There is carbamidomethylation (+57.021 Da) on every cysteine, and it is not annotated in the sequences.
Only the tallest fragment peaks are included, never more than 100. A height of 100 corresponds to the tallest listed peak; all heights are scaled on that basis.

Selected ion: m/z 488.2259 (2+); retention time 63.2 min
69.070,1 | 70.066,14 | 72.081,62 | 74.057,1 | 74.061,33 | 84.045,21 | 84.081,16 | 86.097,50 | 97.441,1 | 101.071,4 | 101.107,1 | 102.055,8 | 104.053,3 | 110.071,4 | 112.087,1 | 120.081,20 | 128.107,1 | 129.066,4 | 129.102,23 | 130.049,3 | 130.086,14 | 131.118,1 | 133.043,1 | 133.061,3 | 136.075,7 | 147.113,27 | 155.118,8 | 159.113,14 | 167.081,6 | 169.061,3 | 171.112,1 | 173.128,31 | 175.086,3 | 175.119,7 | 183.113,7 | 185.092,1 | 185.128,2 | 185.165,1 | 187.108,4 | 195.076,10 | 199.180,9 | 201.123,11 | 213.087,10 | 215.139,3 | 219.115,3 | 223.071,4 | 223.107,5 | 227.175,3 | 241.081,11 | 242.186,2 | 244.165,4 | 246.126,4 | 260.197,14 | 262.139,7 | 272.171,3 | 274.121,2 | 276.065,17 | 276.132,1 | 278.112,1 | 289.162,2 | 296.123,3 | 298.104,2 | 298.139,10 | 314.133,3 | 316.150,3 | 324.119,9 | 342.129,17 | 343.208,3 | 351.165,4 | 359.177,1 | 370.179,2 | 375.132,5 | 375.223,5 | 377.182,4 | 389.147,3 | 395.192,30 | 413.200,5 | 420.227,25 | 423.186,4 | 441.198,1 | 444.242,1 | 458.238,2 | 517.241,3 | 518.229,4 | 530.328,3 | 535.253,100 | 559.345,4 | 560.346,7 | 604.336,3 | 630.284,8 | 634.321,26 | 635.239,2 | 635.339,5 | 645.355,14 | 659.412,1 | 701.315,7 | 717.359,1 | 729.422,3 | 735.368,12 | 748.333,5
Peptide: (pyro)-QETVDCLK 99%
Monoisotopic mass: 974.4379 Da | Matched intensity: 67% | Backbone bonds with an ion: 6 of 7 | Measured neutral mass: 974.437 Da
Assignments:
147.11  y1
260.20  y2
420.23  y3
535.25  y4
634.32  y5
735.37  y6
241.08  b2
342.13  b3
441.20  b4
129.10  y1-H2O
130.09  y1-NH3
242.19  y2-H2O
517.24  y4-H2O
518.23  y4-NH3
717.36  y6-H2O
223.07  b2-H2O
324.12  b3-H2O
423.19  b4-H2O
84.05  a1
213.09  a2
314.13  a3
413.20  a4
173.13  internal-TV-CO
183.11  internal-TV-H2O
201.12  internal-TV
246.13  internal-CL-CO
274.12  internal-CL
276.07  internal-DC
298.14  internal-TVD-H2O
316.15  internal-TVD
375.13  internal-VDC
389.15  internal-DCL
72.08  immonium V
74.06  immonium T
84.08  immonium K-NH3
86.10  immonium L/I
101.07  immonium Q
101.11  immonium K
102.06  immonium E
133.04  immonium C(cam)

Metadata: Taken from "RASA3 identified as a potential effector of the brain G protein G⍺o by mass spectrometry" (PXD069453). Sample source (organism): Mus musculus. Sample conditions: material: whole brain lysate immunoprecipitate; treatment: control IgG IP; extract: gel plug in-gel tryptic digest. The enzyme used for digestion was trypsin. Note that the instrument was Q Exactive Plus.